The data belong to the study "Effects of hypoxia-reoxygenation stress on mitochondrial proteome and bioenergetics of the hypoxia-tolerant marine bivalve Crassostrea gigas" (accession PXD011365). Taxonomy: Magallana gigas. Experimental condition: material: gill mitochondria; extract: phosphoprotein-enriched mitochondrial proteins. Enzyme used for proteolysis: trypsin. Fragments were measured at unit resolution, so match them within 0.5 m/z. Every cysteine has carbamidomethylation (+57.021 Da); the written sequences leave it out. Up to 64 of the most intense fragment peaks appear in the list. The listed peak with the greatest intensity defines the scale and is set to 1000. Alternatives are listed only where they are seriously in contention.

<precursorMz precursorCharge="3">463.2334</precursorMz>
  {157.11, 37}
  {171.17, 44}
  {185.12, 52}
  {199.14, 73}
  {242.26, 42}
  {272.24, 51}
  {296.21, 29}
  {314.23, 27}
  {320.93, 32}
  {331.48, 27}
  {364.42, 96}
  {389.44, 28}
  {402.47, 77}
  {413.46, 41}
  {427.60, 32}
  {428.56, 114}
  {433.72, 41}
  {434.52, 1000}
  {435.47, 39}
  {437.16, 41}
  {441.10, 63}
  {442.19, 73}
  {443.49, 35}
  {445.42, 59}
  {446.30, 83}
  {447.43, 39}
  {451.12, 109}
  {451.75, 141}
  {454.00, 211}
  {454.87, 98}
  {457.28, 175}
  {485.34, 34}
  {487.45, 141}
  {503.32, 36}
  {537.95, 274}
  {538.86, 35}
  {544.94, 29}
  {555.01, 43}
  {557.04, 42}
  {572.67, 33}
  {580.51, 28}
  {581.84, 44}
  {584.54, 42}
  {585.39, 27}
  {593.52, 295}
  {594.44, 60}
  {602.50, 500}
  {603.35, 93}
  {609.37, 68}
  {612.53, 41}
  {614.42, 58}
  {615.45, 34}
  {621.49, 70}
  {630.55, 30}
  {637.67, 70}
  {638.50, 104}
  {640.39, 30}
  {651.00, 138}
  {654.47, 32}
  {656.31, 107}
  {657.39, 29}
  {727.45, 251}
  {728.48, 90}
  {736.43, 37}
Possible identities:
1. SPETGLYHNLEK - 0.99
Elemental formula: C61H94N16O21; Calculated monoisotopic mass: 1386.6779 Da; Precursor mass error: +0.3 ppm; Matched intensity: 45%; Backbone bonds with an ion: 6 of 11; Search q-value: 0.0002; Measured neutral mass: 1386.678 Da; Order not fixed by the main ion series: G5-Y7, N9-K12
Peak labels: 434.52 -> y11(3+) or b8-H2O(2+), 602.50 -> y10(2+), 593.52 -> y10-H2O(2+), 537.95 -> y9(2+), 457.28 -> precursor-H2O(3+), 487.45 -> y8(2+), 651.00 -> y11(2+), 185.12 -> b2, 157.11 -> a2, 503.32 -> y4, 640.39 -> y5, 314.23 -> b3